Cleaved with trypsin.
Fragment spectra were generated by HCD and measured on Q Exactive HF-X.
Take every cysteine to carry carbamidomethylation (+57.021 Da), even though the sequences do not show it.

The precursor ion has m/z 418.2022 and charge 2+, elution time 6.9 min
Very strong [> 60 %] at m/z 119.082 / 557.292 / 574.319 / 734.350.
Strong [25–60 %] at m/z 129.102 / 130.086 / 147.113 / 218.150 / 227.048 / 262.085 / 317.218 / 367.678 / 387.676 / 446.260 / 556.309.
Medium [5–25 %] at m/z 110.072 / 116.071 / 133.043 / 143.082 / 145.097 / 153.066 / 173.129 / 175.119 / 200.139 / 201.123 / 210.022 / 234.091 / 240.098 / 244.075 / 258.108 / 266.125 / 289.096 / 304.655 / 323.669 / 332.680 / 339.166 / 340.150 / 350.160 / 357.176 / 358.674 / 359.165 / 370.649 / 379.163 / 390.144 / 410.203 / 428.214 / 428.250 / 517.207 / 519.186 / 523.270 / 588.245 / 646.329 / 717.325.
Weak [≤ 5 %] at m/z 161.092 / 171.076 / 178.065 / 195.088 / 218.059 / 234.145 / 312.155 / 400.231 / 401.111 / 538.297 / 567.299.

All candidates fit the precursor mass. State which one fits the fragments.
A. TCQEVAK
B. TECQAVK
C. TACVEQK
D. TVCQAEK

Chosen: A (TCQEVAK). Matched b and y ions: 10 for A, 5 for B, 3 for C and 4 for D.

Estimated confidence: 0.99
Peak annotations:
147.113	y1
218.150	y2
317.218	y3
446.260	y4
574.319	y5
734.350	y6
367.678	y6^2+
262.085	b2
390.144	b3
519.186	b4
129.102	y1-H2O
130.086	y1-NH3
200.139	y2-H2O
201.123	y2-NH3
428.250	y4-H2O
556.309	y5-H2O
557.292	y5-NH3
717.325	y6-NH3
358.674	y6-H2O^2+
359.165	y6-NH3^2+
244.075	b2-H2O
234.091	a2
240.098	QE-H2O internal
258.108	QE internal
289.096	CQ internal
339.166	QEV-H2O internal
357.176	QEV internal
428.214	QEVA internal
517.207	CQEV internal
133.043	immonium C(cam)